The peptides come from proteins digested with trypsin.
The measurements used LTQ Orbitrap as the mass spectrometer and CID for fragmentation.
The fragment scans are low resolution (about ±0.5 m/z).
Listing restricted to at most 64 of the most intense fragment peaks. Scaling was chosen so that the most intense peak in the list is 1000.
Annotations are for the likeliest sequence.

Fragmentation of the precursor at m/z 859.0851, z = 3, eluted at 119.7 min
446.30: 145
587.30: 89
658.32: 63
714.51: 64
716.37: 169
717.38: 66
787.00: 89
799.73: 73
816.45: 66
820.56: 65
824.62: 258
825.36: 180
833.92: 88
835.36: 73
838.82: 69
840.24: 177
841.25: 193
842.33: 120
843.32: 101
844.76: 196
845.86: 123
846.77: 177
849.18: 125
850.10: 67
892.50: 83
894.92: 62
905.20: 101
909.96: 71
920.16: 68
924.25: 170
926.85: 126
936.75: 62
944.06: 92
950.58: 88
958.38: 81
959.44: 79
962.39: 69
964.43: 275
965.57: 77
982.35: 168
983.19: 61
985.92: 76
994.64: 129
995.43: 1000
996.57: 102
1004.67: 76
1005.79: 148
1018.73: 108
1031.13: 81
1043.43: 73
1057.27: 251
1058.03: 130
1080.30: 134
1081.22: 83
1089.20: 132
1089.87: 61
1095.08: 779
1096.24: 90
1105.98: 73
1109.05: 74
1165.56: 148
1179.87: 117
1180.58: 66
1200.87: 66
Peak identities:
587.30: y5
658.32: y6 +A
892.50: y8 +YA
1005.79: y9 +L
964.43: b8
924.25: b16^2
995.43: b18^2 +AA
1109.05: b20^2 +NN
1165.56: b21^2 +I
950.58: b17-18^2
965.57: b8 isotope
Likeliest peptide: AQEIYIVM[Oxidation]SGEMMALYAANNIAR (about even, 60%); else AQEIYIVMSGEM[Oxidation]MALYAANNIAR (less likely, 15%); else AQEIYIVMSGEMM[Oxidation]ALYAANNIAR (less likely, 15%)
The fragments leave the site open.
Observed mass: 2574.233 Da